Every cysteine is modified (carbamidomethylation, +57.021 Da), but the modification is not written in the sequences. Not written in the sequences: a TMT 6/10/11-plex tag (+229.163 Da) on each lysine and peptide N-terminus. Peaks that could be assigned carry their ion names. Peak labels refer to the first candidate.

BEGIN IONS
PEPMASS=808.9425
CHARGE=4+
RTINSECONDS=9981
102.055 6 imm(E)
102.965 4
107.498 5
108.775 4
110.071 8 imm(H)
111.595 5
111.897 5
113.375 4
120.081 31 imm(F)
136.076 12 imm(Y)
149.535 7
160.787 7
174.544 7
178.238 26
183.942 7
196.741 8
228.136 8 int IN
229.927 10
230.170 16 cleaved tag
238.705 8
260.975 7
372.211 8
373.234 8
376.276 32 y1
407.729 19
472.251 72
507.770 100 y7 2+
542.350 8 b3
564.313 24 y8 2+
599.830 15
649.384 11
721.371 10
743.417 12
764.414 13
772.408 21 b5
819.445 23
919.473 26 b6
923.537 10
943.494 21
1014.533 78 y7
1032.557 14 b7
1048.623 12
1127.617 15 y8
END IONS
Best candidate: LQADDFLQDYTLLINILHSEDLGK
Certainty: 90%
Chemical formula: C141[13C]8H236N32[15N]2O45; Calculated monoisotopic mass: 3231.7433 Da; Precursor mass error: -0.7 ppm; Cleavages seen: 7 of 23; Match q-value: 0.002; Residues whose order the peaks leave open: L1-A3, Q8-I16, H18-G23

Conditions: Species: Felis catus. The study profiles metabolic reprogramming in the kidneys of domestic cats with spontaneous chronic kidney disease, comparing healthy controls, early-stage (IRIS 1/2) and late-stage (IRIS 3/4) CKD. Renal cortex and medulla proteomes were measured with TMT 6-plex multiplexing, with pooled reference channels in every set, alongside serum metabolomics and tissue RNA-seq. The sample: material: kidney medulla. The proteins were cleaved with trypsin. For these measurements the instrument was Orbitrap Fusion Lumos.